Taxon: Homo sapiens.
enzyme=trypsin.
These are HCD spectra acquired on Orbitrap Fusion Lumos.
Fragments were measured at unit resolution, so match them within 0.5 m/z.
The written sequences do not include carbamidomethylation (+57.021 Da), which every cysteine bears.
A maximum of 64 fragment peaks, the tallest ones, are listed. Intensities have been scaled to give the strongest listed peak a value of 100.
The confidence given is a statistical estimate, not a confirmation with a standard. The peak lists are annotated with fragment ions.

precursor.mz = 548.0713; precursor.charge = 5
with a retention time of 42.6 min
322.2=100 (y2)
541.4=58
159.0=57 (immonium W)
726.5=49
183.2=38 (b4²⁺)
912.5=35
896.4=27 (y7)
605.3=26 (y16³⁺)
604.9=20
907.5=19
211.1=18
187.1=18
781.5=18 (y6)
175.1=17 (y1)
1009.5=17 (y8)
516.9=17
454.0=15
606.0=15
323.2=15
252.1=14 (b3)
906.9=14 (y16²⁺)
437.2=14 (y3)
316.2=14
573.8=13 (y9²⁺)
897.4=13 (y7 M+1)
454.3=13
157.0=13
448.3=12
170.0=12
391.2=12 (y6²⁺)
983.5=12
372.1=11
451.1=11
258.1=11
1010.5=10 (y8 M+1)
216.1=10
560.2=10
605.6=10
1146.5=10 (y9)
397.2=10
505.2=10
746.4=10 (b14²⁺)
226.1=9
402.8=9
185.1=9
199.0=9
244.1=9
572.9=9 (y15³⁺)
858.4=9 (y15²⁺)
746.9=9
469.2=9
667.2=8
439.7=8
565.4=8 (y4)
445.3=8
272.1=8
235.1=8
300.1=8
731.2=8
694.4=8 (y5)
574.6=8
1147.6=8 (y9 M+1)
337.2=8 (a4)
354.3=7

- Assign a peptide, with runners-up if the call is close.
  GPPLWEEDPGAKDVVHLDSEKDFR, very high

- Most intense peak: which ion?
  Identity of m/z 322.2: y2 - the last 2 residues (FR), charge 1+.

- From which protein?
  Protein disulfide-isomerase A5 (PDIA5, Q14554), residues 140 to 163.